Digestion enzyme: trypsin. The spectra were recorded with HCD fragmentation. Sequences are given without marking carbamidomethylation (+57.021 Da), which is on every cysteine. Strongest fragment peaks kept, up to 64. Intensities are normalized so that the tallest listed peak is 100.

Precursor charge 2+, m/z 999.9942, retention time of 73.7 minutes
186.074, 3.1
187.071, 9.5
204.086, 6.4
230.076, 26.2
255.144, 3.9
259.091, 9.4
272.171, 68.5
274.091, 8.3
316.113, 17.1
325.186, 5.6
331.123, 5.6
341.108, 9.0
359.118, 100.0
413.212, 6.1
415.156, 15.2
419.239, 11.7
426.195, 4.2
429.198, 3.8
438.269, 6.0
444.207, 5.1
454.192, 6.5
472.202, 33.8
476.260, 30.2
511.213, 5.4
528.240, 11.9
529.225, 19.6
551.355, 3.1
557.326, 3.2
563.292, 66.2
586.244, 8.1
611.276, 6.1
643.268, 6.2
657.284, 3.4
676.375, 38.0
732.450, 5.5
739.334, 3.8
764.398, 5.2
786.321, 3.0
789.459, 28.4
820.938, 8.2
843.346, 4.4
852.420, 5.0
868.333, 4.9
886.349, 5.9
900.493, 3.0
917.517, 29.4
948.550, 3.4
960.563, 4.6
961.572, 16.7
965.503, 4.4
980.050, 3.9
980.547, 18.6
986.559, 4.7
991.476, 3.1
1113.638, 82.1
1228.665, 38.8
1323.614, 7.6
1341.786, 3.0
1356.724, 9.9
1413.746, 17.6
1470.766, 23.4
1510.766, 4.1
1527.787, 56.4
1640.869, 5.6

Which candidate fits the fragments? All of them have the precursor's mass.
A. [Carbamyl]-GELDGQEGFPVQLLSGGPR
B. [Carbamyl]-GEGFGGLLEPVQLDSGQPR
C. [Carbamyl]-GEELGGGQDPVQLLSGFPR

The peptide is [Carbamyl]-GEELGGGQDPVQLLSGFPR (C).

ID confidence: confident
What each peak is: {"230.076": "b2", "255.144": "y2-NH3", "259.091": "int(EE)", "272.171": "y2", "325.186": "int(PVQ)", "331.123": "a3", "341.108": "b3-H2O", "359.118": "b3", "419.239": "y3", "429.198": "int(EELG)", "438.269": "int(PVQL)", "444.207": "a4", "454.192": "b4-H2O", "472.202": "b4", "476.260": "y4", "511.213": "b5-H2O", "529.225": "b5", "551.355": "int(PVQLL)", "557.326": "y10 2+", "563.292": "y5", "586.244": "b6", "643.268": "b7", "676.375": "y6", "764.398": "y15 2+", "789.459": "y7", "820.938": "y16 2+", "868.333": "b9-H2O", "886.349": "b9", "900.493": "y8-NH3", "917.517": "y8", "991.476": "prec-NH3 2+", "1113.638": "y10", "1228.665": "y11", "1323.614": "b13", "1356.724": "y12", "1413.746": "y13", "1470.766": "y14", "1510.766": "y15-NH3", "1527.787": "y15", "1640.869": "y16"}